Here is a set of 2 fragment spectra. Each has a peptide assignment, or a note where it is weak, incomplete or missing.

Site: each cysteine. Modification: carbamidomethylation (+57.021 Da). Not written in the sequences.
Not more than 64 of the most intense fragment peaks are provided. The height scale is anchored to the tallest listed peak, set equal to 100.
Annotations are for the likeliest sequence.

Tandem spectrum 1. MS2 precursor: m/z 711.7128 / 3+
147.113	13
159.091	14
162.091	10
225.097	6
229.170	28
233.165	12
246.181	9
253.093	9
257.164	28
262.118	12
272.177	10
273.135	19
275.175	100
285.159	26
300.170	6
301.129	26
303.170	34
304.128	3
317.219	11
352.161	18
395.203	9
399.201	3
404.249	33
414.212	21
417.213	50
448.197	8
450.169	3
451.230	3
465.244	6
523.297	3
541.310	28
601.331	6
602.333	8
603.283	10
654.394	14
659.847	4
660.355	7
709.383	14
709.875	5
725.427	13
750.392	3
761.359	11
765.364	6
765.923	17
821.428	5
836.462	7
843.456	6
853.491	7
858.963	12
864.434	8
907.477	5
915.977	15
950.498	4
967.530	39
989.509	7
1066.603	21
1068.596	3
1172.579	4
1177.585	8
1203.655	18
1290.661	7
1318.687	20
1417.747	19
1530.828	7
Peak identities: 147.113 = y1, 159.091 = imm. W, 225.097 = int HS, 246.181 = y2, 253.093 = int DH, 262.118 = int FN, 272.177 = int WI-28, 273.135 = int NW-28, 275.175 = a2, 285.159 = b2-18, 300.170 = int WI, 301.129 = int NW, 303.170 = b2, 317.219 = y3, 352.161 = int VDH, 395.203 = int HSAV, 399.201 = b3-18, 404.249 = y4, 414.212 = int NWI, 417.213 = b3, 448.197 = int FNW, 451.230 = int VDHV, 465.244 = int IVDH, 523.297 = y5-18, 541.310 = y5, 602.333 = y11(2+), 603.283 = b4, 654.394 = y6, 659.847 = y12(2+), 709.383 = y13(2+), 725.427 = y7, 765.923 = y14(2+), 836.462 = y8-17, 853.491 = y8, 858.963 = y15(2+), 907.477 = y16-17(2+), 915.977 = y16(2+), 950.498 = y9-17, 967.530 = y9, 989.509 = y17(2+), 1066.603 = y10, 1203.655 = y11, 1318.687 = y12, 1417.747 = y13, 1530.828 = y14
Best candidate: [+42.0106]-LFNWIVDHVNQALHSAVK
Certainty: medium

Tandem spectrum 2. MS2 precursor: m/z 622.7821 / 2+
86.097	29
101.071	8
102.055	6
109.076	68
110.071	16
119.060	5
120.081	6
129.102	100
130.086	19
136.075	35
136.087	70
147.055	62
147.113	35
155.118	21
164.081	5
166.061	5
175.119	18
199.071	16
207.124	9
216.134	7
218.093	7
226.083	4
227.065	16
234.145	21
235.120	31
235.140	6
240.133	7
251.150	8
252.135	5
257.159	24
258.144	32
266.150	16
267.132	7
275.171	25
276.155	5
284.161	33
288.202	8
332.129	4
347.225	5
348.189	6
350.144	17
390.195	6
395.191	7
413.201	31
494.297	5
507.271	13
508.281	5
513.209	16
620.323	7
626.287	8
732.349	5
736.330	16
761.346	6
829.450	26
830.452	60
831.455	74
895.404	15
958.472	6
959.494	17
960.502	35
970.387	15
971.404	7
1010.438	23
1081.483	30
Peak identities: 86.097 = imm. L/I, 101.071 = imm. Q, 110.071 = imm. H, 129.102 = y1-18, 130.086 = y1-17, 136.075 = imm. Y, 136.087 = a1, 147.113 = y1, 164.081 = b1, 207.124 = a2, 235.120 = b2, 257.159 = y2-18, 258.144 = y2-17, 275.171 = y2, 332.129 = b3-18, 350.144 = b3, 390.195 = y3, 513.209 = b4, 626.287 = b5, 732.349 = y6, 895.404 = y7, 970.387 = b8, 1010.438 = y8, 1081.483 = y9
Best candidate: [+26.0157]-HADYLNDDQK
Certainty: fairly high
Modified residues: an acetaldehyde adduct on the N-terminus
Error: +2.2 ppm

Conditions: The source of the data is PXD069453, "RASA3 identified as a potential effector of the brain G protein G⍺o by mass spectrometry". Sample origin: Mus musculus. Sample conditions: material: whole brain lysate immunoprecipitate; treatment: anti-Gαo IP, GDP; dose: 100 µM nucleotide; extract: gel plug in-gel tryptic digest. Cleaved with trypsin. Source instrument: Q Exactive Plus.